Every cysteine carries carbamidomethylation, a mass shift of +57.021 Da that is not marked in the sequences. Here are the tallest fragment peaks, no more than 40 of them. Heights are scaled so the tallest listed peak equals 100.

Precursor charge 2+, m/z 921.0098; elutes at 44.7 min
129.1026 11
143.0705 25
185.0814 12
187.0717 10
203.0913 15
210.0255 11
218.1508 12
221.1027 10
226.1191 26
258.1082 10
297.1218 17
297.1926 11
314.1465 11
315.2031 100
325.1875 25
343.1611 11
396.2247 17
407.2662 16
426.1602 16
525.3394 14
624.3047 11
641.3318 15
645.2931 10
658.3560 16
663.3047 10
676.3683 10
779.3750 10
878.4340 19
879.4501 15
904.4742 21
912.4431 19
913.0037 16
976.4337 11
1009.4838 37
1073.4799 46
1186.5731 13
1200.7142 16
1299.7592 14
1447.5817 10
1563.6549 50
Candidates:
#1 QGQEVVVKDGYIPLPAK | very likely, 90%
Modifications: none
Theoretical neutral mass: 1840.0094 Da
Precursor mass error: -2.4 ppm
Intensity explained: 35%
Precursor neutral mass: 1840.005 Da
Assigned peaks: 129.1026: y1-H2O, 218.1508: y2, 297.1218: b3-NH3, 297.1926: y3-H2O, 314.1465: b3, 315.2031: y3, 426.1602: b4-NH3, 525.3394: y5, 624.3047: b6-NH3, 641.3318: b6, 1186.5731: b11-NH3, 1200.7142: y11, 1299.7592: y12

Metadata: enzyme=trypsin. These are HCD spectra acquired on Q Exactive HF.